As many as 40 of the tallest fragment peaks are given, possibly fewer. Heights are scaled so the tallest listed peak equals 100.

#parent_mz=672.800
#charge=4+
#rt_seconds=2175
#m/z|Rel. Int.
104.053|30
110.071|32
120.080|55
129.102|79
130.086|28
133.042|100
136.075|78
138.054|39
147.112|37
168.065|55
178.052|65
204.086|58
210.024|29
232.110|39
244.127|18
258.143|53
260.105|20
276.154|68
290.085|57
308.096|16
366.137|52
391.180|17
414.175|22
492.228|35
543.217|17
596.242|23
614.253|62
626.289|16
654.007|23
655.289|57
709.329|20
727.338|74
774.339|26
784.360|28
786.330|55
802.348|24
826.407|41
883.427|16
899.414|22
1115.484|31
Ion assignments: 147.11 y1 | 276.15 y2 | 391.18 y3 | 492.23 y4 | 655.29 y5 | 786.33 y6 | 899.41 y7 | 1115.48 y9 | 802.35 y13++ | 414.18 b3 | 543.22 b4 | 614.25 b5 | 727.34 b6 | 826.41 b7 | 129.10 y1-H2O | 130.09 y1-NH3 | 258.14 y2-H2O | 596.24 b5-H2O | 709.33 b6-H2O | 232.11 VC(cam)-CO internal | 260.11 VC(cam) internal | 104.05 M immonium | 110.07 H immonium | 120.08 F immonium | 133.04 C(cam) immonium | 136.08 Y immonium
Putative peptide: EFHEAIVC(cam)VGMDK(cam)SEIMYTDEK
Confidence: less likely
Close rivals: EFHEAIVC(cam)VGM(cam)DKSEIMYTDEK (less likely); EFHEAIVC(cam)VGMD(cam)KSEIMYTDEK (less likely)
Too few site-determining ions to place the modification firmly.

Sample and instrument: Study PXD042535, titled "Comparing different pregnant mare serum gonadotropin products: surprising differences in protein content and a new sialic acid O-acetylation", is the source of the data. Sample organism: Equus caballus. The digestion used trypsin. The mass spectrometer was Q Exactive.